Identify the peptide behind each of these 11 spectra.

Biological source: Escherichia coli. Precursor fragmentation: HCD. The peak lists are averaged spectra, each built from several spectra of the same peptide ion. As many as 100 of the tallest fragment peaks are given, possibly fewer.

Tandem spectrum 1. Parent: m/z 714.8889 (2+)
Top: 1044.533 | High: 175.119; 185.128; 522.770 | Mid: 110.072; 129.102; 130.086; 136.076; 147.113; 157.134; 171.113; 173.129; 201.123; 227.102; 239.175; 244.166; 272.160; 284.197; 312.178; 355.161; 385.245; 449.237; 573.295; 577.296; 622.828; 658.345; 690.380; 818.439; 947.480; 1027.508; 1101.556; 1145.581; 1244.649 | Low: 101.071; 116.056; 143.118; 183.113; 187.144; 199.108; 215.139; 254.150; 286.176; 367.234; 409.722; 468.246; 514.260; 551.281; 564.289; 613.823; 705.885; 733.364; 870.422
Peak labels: 101.07 [Q immonium], 110.07 [H immonium], 143.12 [AV-CO internal], 157.13 [a2+], 171.11 [AV internal], 173.13 [VT-CO internal], 175.12 [y1+], 183.11 [VT-H2O internal], 185.13 [b2+], 199.11 [TP internal], 201.12 [VT internal], 227.10 [PE internal], 254.15 [AVT-H2O internal], 272.16 [AVT internal], 284.20 [b3+], 312.18 [y2+], 355.16 [PEQ internal], 367.23 [b4-H2O+], 385.25 [b4+], 409.72 [y6++], 449.24 [y3+], 468.25 [PEQL internal], 514.26 [y8-NH3++], 522.77 [y8++], 564.29 [y9-H2O++], 573.30 [y9++], 577.30 [y4+], 613.82 [y10-H2O++], 622.83 [y10++], 658.35 [y11++], 690.38 [y5+], 705.89 [precursor-H2O++], 733.36 [PEQLQH internal], 818.44 [y6+], 947.48 [y7+], 1027.51 [y8-NH3+], 1044.53 [y8+], 1145.58 [y9+], 1244.65 [y10+]
Candidate sequences:
1) IAVTPEQLQHHR (firm, 99%)
Modified residues: none; Intensity explained: 88%; Protein match: Heat shock protein HslJ (hslJ, P52644); Taxon: Escherichia coli

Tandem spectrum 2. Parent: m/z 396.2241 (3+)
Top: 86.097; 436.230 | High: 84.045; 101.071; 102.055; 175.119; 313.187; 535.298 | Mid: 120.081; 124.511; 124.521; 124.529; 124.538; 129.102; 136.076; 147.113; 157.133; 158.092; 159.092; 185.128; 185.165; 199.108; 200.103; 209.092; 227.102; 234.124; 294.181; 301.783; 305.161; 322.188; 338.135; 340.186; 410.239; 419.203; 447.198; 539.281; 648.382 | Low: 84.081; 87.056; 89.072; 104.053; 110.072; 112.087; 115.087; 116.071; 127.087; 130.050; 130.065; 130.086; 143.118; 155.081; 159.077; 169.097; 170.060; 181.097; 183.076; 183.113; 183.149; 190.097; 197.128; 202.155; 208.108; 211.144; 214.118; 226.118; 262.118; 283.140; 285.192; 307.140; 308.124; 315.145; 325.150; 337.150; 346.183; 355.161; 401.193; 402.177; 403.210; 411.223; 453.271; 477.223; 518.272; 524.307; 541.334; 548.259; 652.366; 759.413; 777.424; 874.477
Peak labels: 84.05 [E-H2O immonium], 86.10 [L/I immonium], 87.06 [N immonium], 101.07 [Q immonium], 102.06 [E immonium], 112.09 [R-NH3 immonium], 120.08 [F immonium], 157.13 [a2+], 158.09 [y1-NH3+], 175.12 [y1+], 185.13 [b2+], 199.11 [PE-CO internal], 200.10 [AQ internal], 209.09 [PE-H2O internal], 214.12 [VN internal], 226.12 [QP internal], 227.10 [PE internal], 234.12 [NF-CO internal], 262.12 [NF internal], 285.19 [a3+], 305.16 [y2-NH3+], 313.19 [b3+], 322.19 [y2+], 337.15 [QPE-H2O internal], 340.19 [PEL internal], 355.16 [QPE internal], 410.24 [b4+], 419.20 [y3-NH3+], 436.23 [y3+], 518.27 [y4-NH3+], 535.30 [y4+], 539.28 [b5+], 648.38 [y5+], 652.37 [b6+], 759.41 [y6-H2O+], 777.42 [y6+], 874.48 [y7+]
Candidate sequences:
1) IAQPELVNFR (firm, 99%)
Modified residues: none; Intensity explained: 75%; Protein match: Multifunctional Ser/Thr-tRNA deacylase ProXp-y (proXp-y, P64483); Taxon: Escherichia coli

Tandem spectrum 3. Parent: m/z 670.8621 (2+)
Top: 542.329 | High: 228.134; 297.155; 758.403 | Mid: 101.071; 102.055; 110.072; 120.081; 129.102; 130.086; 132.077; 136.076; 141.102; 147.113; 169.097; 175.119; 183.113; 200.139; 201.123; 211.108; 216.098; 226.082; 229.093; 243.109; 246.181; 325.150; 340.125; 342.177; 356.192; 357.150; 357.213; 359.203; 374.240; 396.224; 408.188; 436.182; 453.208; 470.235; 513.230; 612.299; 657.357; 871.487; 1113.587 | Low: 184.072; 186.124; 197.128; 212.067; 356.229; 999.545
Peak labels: 101.07 [Q immonium], 129.10 [y1-H2O+], 130.09 [y1-NH3+], 141.10 [PA-CO internal], 147.11 [y1+], 169.10 [PA internal], 200.14 [a2+], 211.11 [b2-NH3+], 228.13 [b2+], 229.09 [NN internal], 243.11 [NQ internal], 246.18 [y2+], 297.16 [PAQ internal], 325.15 [b3-NH3+], 342.18 [b3+], 356.19 [NQI internal], 356.23 [y3-H2O+], 357.15 [NNQ internal], 357.21 [y3-NH3+], 374.24 [y3+], 396.22 [PAQV internal], 453.21 [b4-NH3+], 470.24 [b4+], 542.33 [y5+], 657.36 [y6+], 758.40 [y7+], 871.49 [y8+], 999.55 [y9+], 1113.59 [y10+]
Candidate sequences:
1) INNQITDPAQVK (firm, 99%)
Modified residues: none; Intensity explained: 74%; Protein match: Putative lipopolysaccharide heptosyltransferase 4 (waaU, P27242); Taxon: Escherichia coli

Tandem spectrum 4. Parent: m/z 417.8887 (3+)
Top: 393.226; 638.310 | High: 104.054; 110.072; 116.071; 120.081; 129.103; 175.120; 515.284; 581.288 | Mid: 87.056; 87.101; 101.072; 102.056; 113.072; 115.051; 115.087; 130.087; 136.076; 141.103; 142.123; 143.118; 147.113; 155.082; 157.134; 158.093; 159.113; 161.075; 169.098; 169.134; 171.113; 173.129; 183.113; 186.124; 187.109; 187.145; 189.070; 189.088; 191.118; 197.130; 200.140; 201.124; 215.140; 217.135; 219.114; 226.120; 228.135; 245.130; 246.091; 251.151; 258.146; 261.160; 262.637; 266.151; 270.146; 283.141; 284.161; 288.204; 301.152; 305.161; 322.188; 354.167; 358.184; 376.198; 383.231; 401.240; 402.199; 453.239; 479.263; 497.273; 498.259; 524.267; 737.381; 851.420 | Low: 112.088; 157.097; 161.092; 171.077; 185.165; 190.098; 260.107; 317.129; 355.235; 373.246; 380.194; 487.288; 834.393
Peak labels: 87.06 [N immonium], 104.05 [M immonium], 112.09 [R-NH3 immonium], 115.05 [GG internal], 120.08 [F immonium], 129.10 [VG-CO internal], 157.10 [VG internal], 158.09 [y1-NH3+], 159.11 [SV-CO internal], 161.08 [GM-CO internal], 161.09 [TS-CO internal], 169.10 [SV-H2O internal], 171.08 [TS-H2O internal], 175.12 [y1+], 187.11 [SV internal], 187.15 [a2+], 189.07 [GM internal], 189.09 [TS internal], 191.12 [AF-CO internal], 197.13 [b2-H2O+], 215.14 [b2+], 219.11 [AF internal], 246.09 [GGM internal], 260.11 [GMA internal], 262.64 [y4++], 283.14 [SVN-H2O internal], 284.16 [b3-H2O+], 301.15 [SVN internal], 305.16 [y2-NH3+], 317.13 [GGMA internal], 322.19 [y2+], 373.25 [a4+], 376.20 [y3-NH3+], 380.19 [y11+++], 383.23 [b4-H2O+], 393.23 [y3+], 401.24 [b4+], 402.20 [TSVN internal], 487.29 [a5+], 497.27 [b5-H2O+], 498.26 [b5-NH3+], 515.28 [b5+], 524.27 [y4+], 581.29 [y5+], 638.31 [y6+], 737.38 [y7+], 834.39 [y8-NH3+], 851.42 [y8+]
Candidate sequences:
1) ITSVNVGGMAFR (firm, 99%)
Modified residues: none; Intensity explained: 68%; Protein match: PTS system mannose-specific EIIAB component (manX, P69797); Taxon: Escherichia coli

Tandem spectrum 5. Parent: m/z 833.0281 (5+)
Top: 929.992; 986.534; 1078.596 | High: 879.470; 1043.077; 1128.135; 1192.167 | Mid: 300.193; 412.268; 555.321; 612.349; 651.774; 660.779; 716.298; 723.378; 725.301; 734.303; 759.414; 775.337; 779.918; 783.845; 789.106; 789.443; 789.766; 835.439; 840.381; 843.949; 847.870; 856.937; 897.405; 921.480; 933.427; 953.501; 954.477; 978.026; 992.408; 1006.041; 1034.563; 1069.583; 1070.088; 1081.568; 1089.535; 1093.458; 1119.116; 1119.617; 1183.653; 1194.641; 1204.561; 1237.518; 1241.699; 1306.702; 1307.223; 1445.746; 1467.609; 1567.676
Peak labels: 300.19 [b3+], 412.27 [y3+], 612.35 [y5+], 723.38 [y12++], 759.41 [y6+], 779.92 [y13++], 835.44 [y14-NH3++], 840.38 [b16++], 843.95 [y14++], 879.47 [y15++], 921.48 [y16-NH3++], 929.99 [y16++], 953.50 [y8+], 978.03 [y17-NH3++], 986.53 [y17++], 1034.56 [y18-NH3++], 1043.08 [y18++], 1069.58 [y19-H2O++], 1070.09 [y19-NH3++], 1078.60 [y19++], 1081.57 [y9+], 1089.54 [b10+], 1119.12 [y20-H2O++], 1119.62 [y20-NH3++], 1128.14 [y20++], 1183.65 [y21-NH3++], 1192.17 [y21++], 1194.64 [y10+], 1204.56 [b11+], 1241.70 [y22++], 1445.75 [y12+]
Candidate sequences:
1) IVSEFGRDANDTGSTEVQVALLTAQINHLQGHFAEHKK (firm, 99%)
Modified residues: none; Intensity explained: 73%; Protein match: Small ribosomal subunit protein uS15 (rpsO, P0ADZ4); Taxon: Escherichia coli

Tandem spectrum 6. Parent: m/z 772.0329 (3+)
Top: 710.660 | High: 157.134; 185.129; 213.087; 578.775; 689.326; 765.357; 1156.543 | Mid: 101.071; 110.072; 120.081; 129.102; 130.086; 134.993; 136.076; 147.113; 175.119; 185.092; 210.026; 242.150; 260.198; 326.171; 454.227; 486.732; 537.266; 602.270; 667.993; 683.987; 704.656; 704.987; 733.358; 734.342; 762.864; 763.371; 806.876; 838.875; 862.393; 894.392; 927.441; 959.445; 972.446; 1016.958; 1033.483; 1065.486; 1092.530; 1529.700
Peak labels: 101.07 [Q immonium], 110.07 [H immonium], 120.08 [F immonium], 129.10 [y1-H2O+], 130.09 [y1-NH3+], 147.11 [y1+], 157.13 [a2+], 185.09 [PS internal], 185.13 [b2+], 213.09 [PD internal], 242.15 [LQ internal], 260.20 [y2+], 326.17 [PDL internal], 454.23 [PDLQ internal], 486.73 [y8++], 578.78 [y10++], 689.33 [y6-NH3+], 710.66 [y18+++], 733.36 [y13-CH4SO++], 734.34 [y19+++], 765.36 [y13++], 806.88 [y14-CH4SO++], 838.88 [y14++], 894.39 [y15-NH3++], 927.44 [y16-CH4SO++], 959.45 [y16++], 1016.96 [y17++], 1033.48 [y18-CH4SO++], 1065.49 [y18++], 1092.53 [y10-CH4SO+], 1156.54 [y10+], 1529.70 [y13+]
Candidate sequences:
1) IAPDLQM(+15.99)PFEPSHENM(+15.99)ANLK (good, 90%)
Modified residues: oxidation on M7 and oxidation on M16; Intensity explained: 82%; Protein match: Pyrimidine/purine nucleotide 5'-monophosphate nucleosidase (ppnN, P0ADR8); Taxon: Escherichia coli

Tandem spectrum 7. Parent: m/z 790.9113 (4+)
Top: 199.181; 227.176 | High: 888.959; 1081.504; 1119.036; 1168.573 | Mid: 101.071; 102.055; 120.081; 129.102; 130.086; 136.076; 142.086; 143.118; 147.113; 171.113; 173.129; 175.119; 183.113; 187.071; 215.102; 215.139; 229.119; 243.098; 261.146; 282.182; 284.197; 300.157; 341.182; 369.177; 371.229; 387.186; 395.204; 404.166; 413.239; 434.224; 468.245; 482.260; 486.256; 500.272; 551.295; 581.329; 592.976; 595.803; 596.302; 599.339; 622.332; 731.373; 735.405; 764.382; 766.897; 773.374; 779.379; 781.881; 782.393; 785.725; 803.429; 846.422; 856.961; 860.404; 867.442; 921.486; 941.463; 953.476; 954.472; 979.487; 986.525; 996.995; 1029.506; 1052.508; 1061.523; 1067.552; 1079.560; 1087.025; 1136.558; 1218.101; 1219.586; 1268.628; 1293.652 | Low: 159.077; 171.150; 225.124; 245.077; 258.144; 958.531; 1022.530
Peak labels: 102.06 [E immonium], 120.08 [F immonium], 136.08 [Y immonium], 143.12 [IG-CO internal], 159.08 [GE-CO internal], 171.11 [IG internal], 175.12 [y1+], 187.07 [GE internal], 199.18 [a2+], 215.10 [VD internal], 215.14 [TL internal], 227.18 [b2+], 229.12 [EV internal], 245.08 [DE internal], 258.14 [EK internal], 284.20 [LIG internal], 300.16 [IGE internal], 371.23 [EKL internal], 387.19 [GEVT internal], 395.20 [HEK internal], 413.24 [LIGE internal], 434.22 [y7++], 592.98 [y15+++], 731.37 [y12++], 766.90 [y13++], 779.38 [y20+++], 856.96 [y15-CH4SO++], 867.44 [y7+], 888.96 [y15++], 921.49 [y16-CH4SO++], 953.48 [y16++], 954.47 [y8+], 997.00 [y17++], 1029.51 [y18-CH4SO++], 1052.51 [y18-H2O++], 1061.52 [y18++], 1067.55 [y9+], 1087.03 [y19-CH4SO++], 1119.04 [y19++], 1136.56 [y20-CH4SO++], 1168.57 [y20++], 1218.10 [y21++], 1268.63 [y22++]
Candidate sequences:
1) ILIGEVTVVDESEPFAHEKLSPTLAM(+15.99)YR (firm, 99%)
Modified residues: oxidation on M26; Intensity explained: 61%; Protein match: Bifunctional aldehyde-alcohol dehydrogenase AdhE (adhE, P0A9Q7); Taxon: Escherichia coli

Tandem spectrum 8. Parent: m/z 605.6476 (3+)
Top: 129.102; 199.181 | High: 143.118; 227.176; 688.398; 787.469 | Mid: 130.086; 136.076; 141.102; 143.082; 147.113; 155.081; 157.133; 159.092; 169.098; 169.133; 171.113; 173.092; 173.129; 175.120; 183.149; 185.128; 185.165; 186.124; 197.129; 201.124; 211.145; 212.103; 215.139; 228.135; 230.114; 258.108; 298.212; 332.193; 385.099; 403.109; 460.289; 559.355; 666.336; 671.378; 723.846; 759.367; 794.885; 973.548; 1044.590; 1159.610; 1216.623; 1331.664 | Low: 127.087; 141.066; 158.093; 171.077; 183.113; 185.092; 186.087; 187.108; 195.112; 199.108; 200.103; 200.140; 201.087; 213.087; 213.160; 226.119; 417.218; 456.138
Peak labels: 129.10 [y1-H2O+], 130.09 [y1-NH3+], 143.08 [AA internal], 147.11 [y1+], 157.13 [IA-CO internal], 158.09 [GQ-CO internal], 159.09 [W immonium], 185.13 [IA internal], 186.09 [GQ internal], 186.12 [KG internal], 199.18 [a2+], 227.18 [b2+], 258.11 [AAD internal], 298.21 [b3+], 332.19 [y3+], 403.11 [DN(+0.98)GD internal], 460.29 [y4+], 559.36 [y5+], 666.34 [y12++], 671.38 [y6-NH3+], 688.40 [y6+], 723.85 [y13++], 759.37 [y14++], 787.47 [y7+], 794.89 [y15++], 973.55 [y8+], 1044.59 [y9+], 1159.61 [y10+], 1216.62 [y11+], 1331.66 [y12+]
Candidate sequences:
1) IIAADN(+0.98)GDAWVEVKGQK (firm, 99%)
Modified residues: deamidation on N6; Intensity explained: 68%; Protein match: Chaperone protein DnaK (dnaK, P0A6Y8); Taxon: Escherichia coli

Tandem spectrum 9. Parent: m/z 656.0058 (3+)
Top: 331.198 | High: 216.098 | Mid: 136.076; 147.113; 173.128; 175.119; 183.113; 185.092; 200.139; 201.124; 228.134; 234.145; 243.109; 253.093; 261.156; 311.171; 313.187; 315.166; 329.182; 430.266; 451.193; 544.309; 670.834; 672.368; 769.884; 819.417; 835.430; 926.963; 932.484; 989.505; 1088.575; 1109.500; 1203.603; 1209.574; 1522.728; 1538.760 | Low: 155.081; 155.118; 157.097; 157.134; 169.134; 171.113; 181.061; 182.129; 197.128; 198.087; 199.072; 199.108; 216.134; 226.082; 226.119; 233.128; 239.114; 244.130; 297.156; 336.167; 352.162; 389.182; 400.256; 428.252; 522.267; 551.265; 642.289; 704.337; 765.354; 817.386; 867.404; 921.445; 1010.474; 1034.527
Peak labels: 136.08 [Y immonium], 147.11 [y1+], 155.08 [GP internal], 157.10 [y3-H2O++], 169.13 [VP-CO internal], 171.11 [PT-CO internal], 173.13 [a2+], 183.11 [b2-H2O+], 185.09 [PS internal], 197.13 [VP internal], 198.09 [SQ-H2O internal], 199.11 [PT internal], 200.14 [QV-CO internal], 201.12 [b2+], 216.10 [SQ internal], 216.13 [y2-H2O+], 228.13 [QV internal], 234.15 [y2+], 239.11 [TH internal], 243.11 [QN internal], 253.09 [HD internal], 297.16 [SQV-H2O internal], 311.17 [b3-H2O+], 313.19 [y3-H2O+], 315.17 [SQV internal], 329.18 [b3+], 331.20 [y3+], 336.17 [PTH internal], 352.16 [HDV internal], 389.18 [PYQ internal], 400.26 [a4+], 428.25 [b4+], 430.27 [y4+], 451.19 [PTHD internal], 544.31 [y5+], 670.83 [y12++], 672.37 [y6+], 769.88 [y14++], 819.42 [y15++], 835.43 [y7+], 926.96 [y17++], 932.48 [y8+], 989.51 [y9+], 1034.53 [b10+], 1088.58 [y10+], 1203.60 [y11+], 1538.76 [y14+]
Candidate sequences:
1) ISQVPTHDVGPYQNVPSK (firm, 99%)
Modified residues: none; Intensity explained: 82%; Protein match: Peptidyl-prolyl cis-trans isomerase A (ppiA, P0AFL3); Taxon: Escherichia coli

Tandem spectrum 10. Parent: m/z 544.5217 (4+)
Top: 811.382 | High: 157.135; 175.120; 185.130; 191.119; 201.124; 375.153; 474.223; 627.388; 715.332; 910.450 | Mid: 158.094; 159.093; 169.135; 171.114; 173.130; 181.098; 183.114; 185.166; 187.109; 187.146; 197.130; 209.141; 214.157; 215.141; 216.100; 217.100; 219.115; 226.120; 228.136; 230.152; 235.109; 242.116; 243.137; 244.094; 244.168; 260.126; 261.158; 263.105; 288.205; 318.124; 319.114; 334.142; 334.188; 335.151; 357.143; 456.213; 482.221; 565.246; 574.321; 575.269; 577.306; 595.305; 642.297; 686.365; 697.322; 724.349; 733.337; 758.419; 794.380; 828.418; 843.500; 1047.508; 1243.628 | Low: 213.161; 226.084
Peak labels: 157.14 [a2+], 158.09 [y1-NH3+], 175.12 [y1+], 185.13 [b2+], 318.12 [y2-NH3+], 334.14 [AFD internal], 334.19 [PVH internal], 335.15 [y2+], 482.22 [y3+], 595.31 [y4+], 686.37 [y11++], 724.35 [y5+], 811.38 [y6+], 910.45 [y7+], 1047.51 [y8+], 1243.63 [y10+]
Candidate sequences:
1) IAFDQNDKPVHVSELFC(+57.02)R (firm, 99%)
Modified residues: carbamidomethylation on C17; Intensity explained: 33%; Protein match: Probable fructoselysine utilization operon transcriptional repressor (frlR, P45544); Taxon: Escherichia coli

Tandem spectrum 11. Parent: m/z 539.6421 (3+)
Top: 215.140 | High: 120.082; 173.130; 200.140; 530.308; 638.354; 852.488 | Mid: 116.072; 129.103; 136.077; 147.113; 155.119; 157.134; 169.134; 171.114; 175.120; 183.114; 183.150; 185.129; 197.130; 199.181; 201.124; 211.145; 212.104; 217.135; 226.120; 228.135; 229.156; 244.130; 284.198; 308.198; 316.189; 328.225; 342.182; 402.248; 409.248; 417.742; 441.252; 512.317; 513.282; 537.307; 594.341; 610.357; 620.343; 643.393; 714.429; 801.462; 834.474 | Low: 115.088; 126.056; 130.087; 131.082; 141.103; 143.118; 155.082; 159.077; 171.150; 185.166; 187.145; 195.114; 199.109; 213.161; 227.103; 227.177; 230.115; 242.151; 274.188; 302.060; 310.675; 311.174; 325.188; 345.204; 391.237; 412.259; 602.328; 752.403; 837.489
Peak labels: 120.08 [F immonium], 143.12 [a2+], 171.11 [b2+], 175.12 [y1+], 274.19 [y2+], 284.20 [b3+], 328.23 [IIT internal], 402.25 [y3+], 441.25 [ALQQ internal], 513.28 [y4-NH3+], 530.31 [y4+], 643.39 [y5+], 714.43 [y6+], 801.46 [y7+]
Candidate sequences:
1) IGIITNGFSALQQVR (firm, 99%)
Modified residues: none; Intensity explained: 24%; Protein match: Pyrimidine 5'-nucleotidase YjjG (yjjG, P0A8Y1); Taxon: Escherichia coli